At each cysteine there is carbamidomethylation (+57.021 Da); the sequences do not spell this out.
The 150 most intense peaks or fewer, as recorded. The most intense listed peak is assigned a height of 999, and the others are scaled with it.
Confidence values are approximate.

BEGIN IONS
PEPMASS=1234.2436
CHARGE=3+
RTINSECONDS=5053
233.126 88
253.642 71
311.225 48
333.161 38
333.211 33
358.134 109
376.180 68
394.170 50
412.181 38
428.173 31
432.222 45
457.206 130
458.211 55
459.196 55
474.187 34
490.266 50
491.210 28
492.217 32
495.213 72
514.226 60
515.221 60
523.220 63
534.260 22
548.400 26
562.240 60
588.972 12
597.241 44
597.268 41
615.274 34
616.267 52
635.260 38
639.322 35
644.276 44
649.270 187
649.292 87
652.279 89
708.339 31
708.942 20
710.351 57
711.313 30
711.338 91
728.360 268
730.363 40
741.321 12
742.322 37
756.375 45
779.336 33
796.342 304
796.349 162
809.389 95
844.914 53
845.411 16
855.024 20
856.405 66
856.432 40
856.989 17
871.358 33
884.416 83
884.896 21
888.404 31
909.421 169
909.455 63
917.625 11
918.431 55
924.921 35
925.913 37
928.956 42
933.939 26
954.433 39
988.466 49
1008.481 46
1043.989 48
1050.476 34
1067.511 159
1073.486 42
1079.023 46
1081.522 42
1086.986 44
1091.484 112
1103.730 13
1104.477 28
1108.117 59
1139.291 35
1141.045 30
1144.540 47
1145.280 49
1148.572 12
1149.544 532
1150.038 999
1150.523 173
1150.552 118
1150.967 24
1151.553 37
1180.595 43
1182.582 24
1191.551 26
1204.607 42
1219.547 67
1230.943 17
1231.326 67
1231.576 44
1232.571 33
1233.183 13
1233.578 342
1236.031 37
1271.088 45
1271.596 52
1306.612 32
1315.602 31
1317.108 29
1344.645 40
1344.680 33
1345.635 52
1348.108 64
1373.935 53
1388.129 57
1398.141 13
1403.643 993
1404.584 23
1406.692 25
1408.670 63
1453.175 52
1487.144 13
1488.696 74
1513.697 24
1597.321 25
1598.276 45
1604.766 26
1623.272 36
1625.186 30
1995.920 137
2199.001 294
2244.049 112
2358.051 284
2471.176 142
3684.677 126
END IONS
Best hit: NNEVGTLCTEIINSGYTFANVPYAYLFSADNDK, 99%
Mods: only the fixed ones
Formula: C164H242N40O56S
Calculated monoisotopic mass: 3699.7039 Da
Matched intensity: 31%
Cleavages seen: 17 of 32
From protein: RagB/SusD domain protein (Fjoh_1406, A5FK32)
Residues: 261-293
Organism: Flavobacterium johnsoniae
Observed mass: 3699.709 Da
Fragment ions:
358.134: b3+
376.180: y3+
432.222: internal FANV
457.206: b4+
458.211: b4+ 13C
474.187: y4-NH3+
491.210: y4+
514.226: b5+
562.240: y5+
597.268: b6-H2O+
615.274: b6+
649.270: y6+
710.351: b7-H2O+
711.338: b7-NH3+
728.360: b7+
779.336: y7-NH3+
796.349: y7+
871.358: b8-NH3+
888.404: b8+
909.421: y8+
1231.576: b11+
1232.571: b11+ 13C
1306.612: y11+
1344.645: b12+
1348.108: y24-NH3++
1398.141: y25-H2O++
1403.643: y12+
1995.920: b18-H2O+
2199.001: b20+

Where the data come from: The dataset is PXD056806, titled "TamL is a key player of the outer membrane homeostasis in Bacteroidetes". Organism(s): Flavobacterium johnsoniae. Sample details: medium: CYE medium. The peptides come from proteins digested with trypsin. Acquisition was done on timsTOF Pro.